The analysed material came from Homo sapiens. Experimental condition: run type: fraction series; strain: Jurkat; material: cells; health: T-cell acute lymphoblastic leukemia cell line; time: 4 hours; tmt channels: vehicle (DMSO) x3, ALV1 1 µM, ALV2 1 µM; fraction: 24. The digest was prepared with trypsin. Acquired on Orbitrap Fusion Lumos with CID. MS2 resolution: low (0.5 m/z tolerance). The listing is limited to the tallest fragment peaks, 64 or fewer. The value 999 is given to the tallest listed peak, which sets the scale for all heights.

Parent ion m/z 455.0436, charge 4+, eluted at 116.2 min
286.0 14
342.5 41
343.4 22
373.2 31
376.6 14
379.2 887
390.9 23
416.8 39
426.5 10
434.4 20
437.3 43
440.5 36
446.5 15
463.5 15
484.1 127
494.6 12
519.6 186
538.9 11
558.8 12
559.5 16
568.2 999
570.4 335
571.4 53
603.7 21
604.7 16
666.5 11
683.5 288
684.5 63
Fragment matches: 379.2 is y8+++; 416.8 is y9+++; 440.5 is y5++; 484.1 is y6++; 519.6 is y7++; 568.2 is y8++; 570.4 is b3; 571.4 is b3 13C; 683.5 is b4; 684.5 is b4 13C
Hits:
1. [TMT6plex]-LLNLPASLRPHK[TMT6plex], probability 99%
Modifications: a TMT 6/10/11-plex tag on the N-terminus and a TMT 6/10/11-plex tag on K12 | Chemical formula: C78[13C]8H147N21[15N]2O19 | Theoretical neutral mass: 1816.1453 Da | Precursor error: +0.0 ppm | Bond coverage: 5 of 11 | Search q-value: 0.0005 | Protein: Trafficking protein particle complex subunit 9 (TRAPPC9, Q96Q05) | Location: 545-556 | Organism: Homo sapiens